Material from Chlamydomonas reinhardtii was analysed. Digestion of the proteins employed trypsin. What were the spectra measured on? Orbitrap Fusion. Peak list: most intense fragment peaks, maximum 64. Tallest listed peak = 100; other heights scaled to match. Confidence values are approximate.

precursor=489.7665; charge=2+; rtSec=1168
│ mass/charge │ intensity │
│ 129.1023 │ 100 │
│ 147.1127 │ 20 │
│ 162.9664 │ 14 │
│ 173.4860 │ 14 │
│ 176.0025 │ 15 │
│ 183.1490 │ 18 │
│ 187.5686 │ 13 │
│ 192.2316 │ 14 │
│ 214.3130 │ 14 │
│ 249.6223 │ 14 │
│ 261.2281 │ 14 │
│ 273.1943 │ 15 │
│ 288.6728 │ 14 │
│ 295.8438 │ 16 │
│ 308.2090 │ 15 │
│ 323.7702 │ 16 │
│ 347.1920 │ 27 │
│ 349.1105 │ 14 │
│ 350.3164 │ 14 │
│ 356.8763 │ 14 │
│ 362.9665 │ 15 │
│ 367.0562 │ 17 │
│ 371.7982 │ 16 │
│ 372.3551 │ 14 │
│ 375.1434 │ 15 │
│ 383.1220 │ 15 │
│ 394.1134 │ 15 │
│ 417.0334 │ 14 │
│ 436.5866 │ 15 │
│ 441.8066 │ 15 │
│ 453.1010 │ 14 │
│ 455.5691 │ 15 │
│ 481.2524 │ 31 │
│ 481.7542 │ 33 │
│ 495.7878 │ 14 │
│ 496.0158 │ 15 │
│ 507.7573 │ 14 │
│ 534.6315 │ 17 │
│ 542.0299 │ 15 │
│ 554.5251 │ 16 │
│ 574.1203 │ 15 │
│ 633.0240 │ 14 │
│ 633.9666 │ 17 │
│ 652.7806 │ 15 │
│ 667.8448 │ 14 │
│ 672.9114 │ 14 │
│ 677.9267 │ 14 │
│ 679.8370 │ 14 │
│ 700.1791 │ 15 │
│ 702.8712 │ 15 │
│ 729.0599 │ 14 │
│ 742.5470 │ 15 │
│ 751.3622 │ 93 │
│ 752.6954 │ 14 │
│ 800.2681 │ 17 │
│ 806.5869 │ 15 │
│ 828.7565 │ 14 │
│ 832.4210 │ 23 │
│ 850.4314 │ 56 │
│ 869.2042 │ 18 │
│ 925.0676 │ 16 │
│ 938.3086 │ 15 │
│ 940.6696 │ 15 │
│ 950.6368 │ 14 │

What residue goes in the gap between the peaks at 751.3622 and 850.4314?
It works out to 99.0692, which fits valine (V) (residue mass 99.0684).

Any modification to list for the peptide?
No.

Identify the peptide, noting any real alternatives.
1. KVFQEAEK - strong, 95%

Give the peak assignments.
129.10 = y1-H2O; 751.36 = y6; 850.43 = y7; 481.75 = prec-NH3++ 13C; 481.25 = prec-NH3++; 347.19 = y3; 832.42 = b7; 147.11 = y1

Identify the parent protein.
Uncharacterized protein (CHLRE_06g269950v5, A8HW56), residues 295 to 302.

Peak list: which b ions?
b7.